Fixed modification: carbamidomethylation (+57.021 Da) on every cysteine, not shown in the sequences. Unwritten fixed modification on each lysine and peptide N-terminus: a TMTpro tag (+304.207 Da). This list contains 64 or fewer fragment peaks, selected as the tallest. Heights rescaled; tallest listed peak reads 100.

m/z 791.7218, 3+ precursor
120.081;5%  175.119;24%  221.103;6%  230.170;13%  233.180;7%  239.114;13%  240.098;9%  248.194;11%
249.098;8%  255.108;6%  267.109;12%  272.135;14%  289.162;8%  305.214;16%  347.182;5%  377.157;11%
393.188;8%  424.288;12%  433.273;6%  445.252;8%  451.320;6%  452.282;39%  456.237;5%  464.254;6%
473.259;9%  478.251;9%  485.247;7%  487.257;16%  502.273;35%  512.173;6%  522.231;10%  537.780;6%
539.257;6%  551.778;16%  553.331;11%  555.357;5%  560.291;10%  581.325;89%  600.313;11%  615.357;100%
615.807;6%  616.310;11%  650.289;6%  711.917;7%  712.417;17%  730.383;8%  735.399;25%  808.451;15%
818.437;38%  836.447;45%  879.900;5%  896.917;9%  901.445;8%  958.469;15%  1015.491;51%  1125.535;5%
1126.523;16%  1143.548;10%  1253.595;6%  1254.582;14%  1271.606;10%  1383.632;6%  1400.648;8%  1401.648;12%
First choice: FEPGTHEQQGGGNDIGGVNR
Probability: 99%
Formula: C93[13C]7H154N30[15N]2O35 | Theoretical neutral mass: 2372.1430 Da | Bonds covered: 16 of 19 | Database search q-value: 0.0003 | Protein's organism: Rattus norvegicus | Measured neutral mass: 2372.144 Da
Ion assignments: 120.081 -> imm. F | 175.119 -> y(1) | 221.103 -> TH-H2O internal | 239.114 -> TH internal | 249.098 -> HE-H2O internal | 267.109 -> HE internal | 272.135 -> y(2)-NH3 | 289.162 -> y(2) | 305.214 -> tag ion | 393.188 -> PGTH internal | 424.288 -> a(1) | 445.252 -> y(4) | 452.282 -> b(1) | 478.251 -> b(6)-H2O++ | 485.247 -> y(5)-NH3 | 487.257 -> b(6)++ | 502.273 -> y(5) | 522.231 -> PGTHE internal | 551.778 -> b(7)++ | 553.331 -> a(2) | 581.325 -> b(2) | 615.357 -> y(6) | 615.807 -> b(8)++ | 650.289 -> PGTHEQ internal | 730.383 -> y(7) | 735.399 -> b(4) | 808.451 -> a(5) | 818.437 -> b(5)-H2O | 836.447 -> b(5) | 879.900 -> b(14)++ | 896.917 -> y(18)++ | 901.445 -> y(9) | 958.469 -> y(10) | 1015.491 -> y(11) | 1125.535 -> y(12)-H2O | 1126.523 -> y(12)-NH3 | 1143.548 -> y(12) | 1253.595 -> y(13)-H2O | 1254.582 -> y(13)-NH3 | 1271.606 -> y(13) | 1383.632 -> y(14)-NH3 | 1400.648 -> y(14) | 1401.648 -> y(14) isotope

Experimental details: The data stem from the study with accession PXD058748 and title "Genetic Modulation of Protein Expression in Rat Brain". The biological material was derived from Rattus norvegicus. Conditions of this sample: material: whole brain. The proteins had been digested by trypsin. MS/MS on Orbitrap Fusion, fragmentation by HCD.